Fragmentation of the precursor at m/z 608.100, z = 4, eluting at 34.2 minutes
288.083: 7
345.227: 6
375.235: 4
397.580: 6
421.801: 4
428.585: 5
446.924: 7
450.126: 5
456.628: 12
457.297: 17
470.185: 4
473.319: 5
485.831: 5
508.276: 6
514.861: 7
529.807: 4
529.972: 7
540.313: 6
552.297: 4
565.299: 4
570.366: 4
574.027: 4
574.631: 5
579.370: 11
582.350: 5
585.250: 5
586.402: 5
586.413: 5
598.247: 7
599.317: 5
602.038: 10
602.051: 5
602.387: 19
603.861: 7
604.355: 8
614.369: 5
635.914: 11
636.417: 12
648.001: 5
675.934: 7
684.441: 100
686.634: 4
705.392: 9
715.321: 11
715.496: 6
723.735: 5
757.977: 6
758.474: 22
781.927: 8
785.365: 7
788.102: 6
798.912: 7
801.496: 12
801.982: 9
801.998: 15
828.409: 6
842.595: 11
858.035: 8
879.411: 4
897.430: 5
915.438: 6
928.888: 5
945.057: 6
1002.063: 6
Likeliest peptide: VTVQDGDLSFPLESVKKLKGLR
Estimated confidence: 90%
Formula: C109H185N29O33
Monoisotopic mass: 2428.3690 Da
Intensity explained: 48%
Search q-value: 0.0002
Protein's organism: Mus musculus
Precursor neutral mass: 2428.371 Da
Residues whose order the peaks leave open: V1-D7, E13-V15, G20-R22
Assignments: int(DGD) 288.083 | y3 345.227 | y7^2 421.801 | y12^3 456.628 | y4 473.319 | y10-18^2 570.366 | y10^2 579.370 | y5 586.402 | y11^2 635.914 | y11^2 M+1 636.417 | y12-17^2 675.934 | y12^2 684.441 | b7 715.321 | y13^2 757.977 | y14^2 801.496 | y14^2 M+1 801.998 | b8 828.409 | y7 842.595 | y15^2 858.035 | b9-18 897.430 | b9 915.438

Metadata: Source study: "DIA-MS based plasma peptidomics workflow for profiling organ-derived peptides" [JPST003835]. The biological source of the sample is Mus musculus. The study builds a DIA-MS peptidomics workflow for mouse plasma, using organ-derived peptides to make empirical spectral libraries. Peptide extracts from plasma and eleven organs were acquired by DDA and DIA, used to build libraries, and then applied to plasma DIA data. A protease was not used on the sample before the peptides were measured. These spectra were measured on timsTOF HT.